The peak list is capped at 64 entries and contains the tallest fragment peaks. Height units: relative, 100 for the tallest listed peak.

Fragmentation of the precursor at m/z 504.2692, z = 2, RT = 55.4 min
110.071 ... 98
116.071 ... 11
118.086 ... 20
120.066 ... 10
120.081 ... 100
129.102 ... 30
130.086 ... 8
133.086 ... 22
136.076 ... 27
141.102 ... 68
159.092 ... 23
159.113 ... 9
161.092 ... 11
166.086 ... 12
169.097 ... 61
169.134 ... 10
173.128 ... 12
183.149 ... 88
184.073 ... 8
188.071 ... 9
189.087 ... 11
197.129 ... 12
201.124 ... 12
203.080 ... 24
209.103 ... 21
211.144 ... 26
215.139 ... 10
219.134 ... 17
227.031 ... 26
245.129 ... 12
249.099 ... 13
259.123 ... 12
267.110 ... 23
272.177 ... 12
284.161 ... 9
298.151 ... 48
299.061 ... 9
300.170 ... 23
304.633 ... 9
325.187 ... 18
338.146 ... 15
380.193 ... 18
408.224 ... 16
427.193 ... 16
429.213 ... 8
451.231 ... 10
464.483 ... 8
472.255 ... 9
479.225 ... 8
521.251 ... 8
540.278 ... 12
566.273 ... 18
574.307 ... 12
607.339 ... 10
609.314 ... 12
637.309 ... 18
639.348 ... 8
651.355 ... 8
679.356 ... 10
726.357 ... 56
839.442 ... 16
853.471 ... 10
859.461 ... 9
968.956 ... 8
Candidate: APIWLEHAA [near certain, 99%]
Chemical formula: C48H70N12O12
Calculated mass: 1006.5236 Da
Precursor mass error: +0.2 ppm
Share of listed intensity explained: 37%
Bond coverage: 6 of 8
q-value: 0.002
From protein: E3 ubiquitin-protein ligase MARCHF6 (MARCHF6, O60337)
Observed mass: 1006.524 Da
Order not fixed by the main ion series: A1-P2
Explained peaks: 110.071 -> imm H | 141.102 -> a2 | 169.097 -> b2 | 726.357 -> y6 | 298.151 -> y3 | 159.092 -> imm W | 566.273 -> int. WLEH | 380.193 -> int. LEH | 427.193 -> y4 | 839.442 -> y7 | 338.146 -> int. EHA | 540.278 -> y5 | 161.092 -> y2 | 451.231 -> int. LEHA | 639.348 -> int. PIWLE | 429.213 -> int. WLE

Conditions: Sample: Homo sapiens. Sample conditions: material: lung tumor tissue; clinical group: non-small cell lung carcinoma; extract: MHC class I immunoprecipitation (W6/32), eluted peptides. The peptides were analyzed without enzymatic digestion. Acquired on orbitrap.